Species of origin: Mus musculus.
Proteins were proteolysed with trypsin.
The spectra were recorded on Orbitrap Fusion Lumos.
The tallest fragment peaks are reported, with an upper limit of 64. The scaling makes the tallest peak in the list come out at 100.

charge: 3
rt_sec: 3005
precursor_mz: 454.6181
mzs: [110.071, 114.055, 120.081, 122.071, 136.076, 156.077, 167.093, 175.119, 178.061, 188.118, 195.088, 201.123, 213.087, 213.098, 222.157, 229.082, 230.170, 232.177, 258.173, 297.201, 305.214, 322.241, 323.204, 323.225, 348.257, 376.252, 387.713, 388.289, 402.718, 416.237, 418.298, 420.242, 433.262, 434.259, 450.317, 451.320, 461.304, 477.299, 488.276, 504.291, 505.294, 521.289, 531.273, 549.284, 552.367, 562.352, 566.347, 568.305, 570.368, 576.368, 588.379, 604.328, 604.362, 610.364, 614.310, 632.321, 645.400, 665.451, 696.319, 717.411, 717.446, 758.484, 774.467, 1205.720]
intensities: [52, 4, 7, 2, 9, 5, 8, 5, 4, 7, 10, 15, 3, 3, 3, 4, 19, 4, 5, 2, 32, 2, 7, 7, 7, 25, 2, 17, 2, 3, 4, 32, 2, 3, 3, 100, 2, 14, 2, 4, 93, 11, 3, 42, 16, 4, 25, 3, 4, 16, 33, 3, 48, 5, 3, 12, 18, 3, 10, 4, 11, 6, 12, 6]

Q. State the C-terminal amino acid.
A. Residue: lysine (K).

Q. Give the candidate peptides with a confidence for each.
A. {"[TMTpro]-AEVLGHK[TMTpro]": "99%"}

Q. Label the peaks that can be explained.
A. imm(H) = 110.071, GH-CO internal = 167.093, GH internal = 195.088, whole tag = 305.214, y3^2 = 323.204, a1 = 348.257, b1 = 376.252, y1 = 451.320, a2 = 477.299, b2 = 505.294, y2-H2O = 570.368, a3 = 576.368, y2 = 588.379, b3 = 604.362, y3 = 645.400, b4 = 717.446, y4 = 758.484, b5 = 774.467

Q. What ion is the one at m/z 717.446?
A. m/z: 717.446 | Ion: b4 | Description: the first 4 residues (AEVL), charge 1+